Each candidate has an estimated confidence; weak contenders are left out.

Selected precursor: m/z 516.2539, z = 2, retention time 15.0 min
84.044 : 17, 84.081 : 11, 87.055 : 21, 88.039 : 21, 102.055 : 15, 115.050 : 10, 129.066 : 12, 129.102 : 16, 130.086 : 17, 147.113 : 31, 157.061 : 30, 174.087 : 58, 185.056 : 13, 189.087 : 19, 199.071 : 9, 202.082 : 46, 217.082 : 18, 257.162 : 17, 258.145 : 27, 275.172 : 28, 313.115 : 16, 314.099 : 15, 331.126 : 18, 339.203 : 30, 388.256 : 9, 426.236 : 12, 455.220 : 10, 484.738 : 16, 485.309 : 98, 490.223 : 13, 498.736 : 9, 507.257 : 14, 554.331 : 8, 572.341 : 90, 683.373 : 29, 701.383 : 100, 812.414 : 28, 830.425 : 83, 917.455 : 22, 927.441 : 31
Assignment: NSEESPLQK
Est. probability: 99%
Molecular formula: C42H70N12O18 | Organism: Pisum sativum | Residues the ladder does not order: none
Marked peaks: {"701.383": "y6", "485.309": "y4", "572.341": "y5", "830.425": "y7", "174.087": "a2", "202.082": "b2", "147.113": "y1", "339.203": "int. PLQ", "683.373": "y6-18", "812.414": "y7-18", "275.172": "y2", "258.145": "y2-17", "917.455": "y8", "87.055": "a1", "189.087": "int. SE-28", "331.126": "b3", "217.082": "int. SE", "84.044": "immonium E-18", "130.086": "y1-17", "257.162": "y2-18", "313.115": "b3-18", "129.102": "y1-18", "102.055": "immonium E", "314.099": "b3-17", "185.056": "b2-17", "426.236": "int. SPLQ", "84.081": "immonium K-17", "199.071": "int. SE-18", "388.256": "y3", "554.331": "y5-18"}

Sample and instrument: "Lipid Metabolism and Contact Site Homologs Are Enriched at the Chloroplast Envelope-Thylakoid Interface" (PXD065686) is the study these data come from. Derived from Lathyrus oleraceus. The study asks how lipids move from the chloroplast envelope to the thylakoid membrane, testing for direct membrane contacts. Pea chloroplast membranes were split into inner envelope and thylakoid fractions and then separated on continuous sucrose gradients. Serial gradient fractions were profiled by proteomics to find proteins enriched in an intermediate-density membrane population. For digestion, trypsin was used. Spectra were acquired on Orbitrap Eclipse.